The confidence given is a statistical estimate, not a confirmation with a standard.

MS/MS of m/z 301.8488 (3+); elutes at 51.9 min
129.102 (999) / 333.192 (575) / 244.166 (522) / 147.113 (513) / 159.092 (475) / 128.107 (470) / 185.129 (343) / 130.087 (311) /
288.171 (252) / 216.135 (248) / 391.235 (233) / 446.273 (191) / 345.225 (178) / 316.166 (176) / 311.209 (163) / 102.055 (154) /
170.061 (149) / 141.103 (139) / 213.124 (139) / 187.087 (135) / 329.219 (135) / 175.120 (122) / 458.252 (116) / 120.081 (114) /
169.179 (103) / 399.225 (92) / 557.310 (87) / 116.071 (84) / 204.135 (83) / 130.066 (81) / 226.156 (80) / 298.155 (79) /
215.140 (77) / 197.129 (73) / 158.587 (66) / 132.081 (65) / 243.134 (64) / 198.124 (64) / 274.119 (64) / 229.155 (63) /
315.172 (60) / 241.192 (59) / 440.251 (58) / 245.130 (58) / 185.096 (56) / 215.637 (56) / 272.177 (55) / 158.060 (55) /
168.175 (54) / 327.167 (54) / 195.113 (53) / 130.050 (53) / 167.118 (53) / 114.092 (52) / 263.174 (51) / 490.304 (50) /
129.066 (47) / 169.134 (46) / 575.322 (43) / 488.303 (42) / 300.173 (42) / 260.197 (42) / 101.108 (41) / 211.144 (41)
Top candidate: SKLEIWK
Probability correct: 99%
PTMs: none
Formula: C43H70N10O11
Calculated monoisotopic mass: 902.5226 Da
Explained intensity: 46%
Bond coverage: 5 of 6
Protein match: Alpha-galactosidase (692881, Q2F5Z9)
Position in protein: 326-332
Taxon: Bombyx mori
Observed mass: 902.525 Da
Order taken from the database: S1-K2
Identified fragments:
129.102 (999) = y1-18 / 333.192 (575) = y2 / 244.166 (522) = ? / 147.113 (513) = y1 / 159.092 (475) = immonium W / 128.107 (470) = ? / 185.129 (343) = ? / 130.087 (311) = y1-17 /
288.171 (252) = ? / 216.135 (248) = b2 / 391.235 (233) = ? / 446.273 (191) = y3 / 345.225 (178) = ? / 316.166 (176) = y2-17 / 311.209 (163) = b3-18 / 102.055 (154) = immonium E /
170.061 (149) = ? / 141.103 (139) = ? / 213.124 (139) = ? / 187.087 (135) = ? / 329.219 (135) = b3 / 175.120 (122) = ? / 458.252 (116) = ? / 120.081 (114) = ? /
169.179 (103) = ? / 399.225 (92) = ? / 557.310 (87) = y4-18 / 116.071 (84) = ? / 204.135 (83) = ? / 130.066 (81) = ? / 226.156 (80) = ? / 298.155 (79) = ? /
215.140 (77) = ? / 197.129 (73) = ? / 158.587 (66) = y2-17^2 / 132.081 (65) = ? / 243.134 (64) = ? / 198.124 (64) = b2-18 / 274.119 (64) = ? / 229.155 (63) = ? /
315.172 (60) = ? / 241.192 (59) = ? / 440.251 (58) = b4-18 / 245.130 (58) = ? / 185.096 (56) = ? / 215.637 (56) = ? / 272.177 (55) = ? / 158.060 (55) = ? /
168.175 (54) = ? / 327.167 (54) = ? / 195.113 (53) = ? / 130.050 (53) = ? / 167.118 (53) = ? / 114.092 (52) = ? / 263.174 (51) = ? / 490.304 (50) = ? /
129.066 (47) = ? / 169.134 (46) = ? / 575.322 (43) = y4 / 488.303 (42) = ? / 300.173 (42) = ? / 260.197 (42) = ? / 101.108 (41) = immonium K / 211.144 (41) = ?

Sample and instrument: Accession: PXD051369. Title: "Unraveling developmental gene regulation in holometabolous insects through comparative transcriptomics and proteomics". Source organism: Bombyx mori. Sample details: material: whole animal; time: pupa, day 3 post-pupation; stage: pupa. Protein cleavage by trypsin. Fragmentation: HCD; instrument: Orbitrap Exploris 480.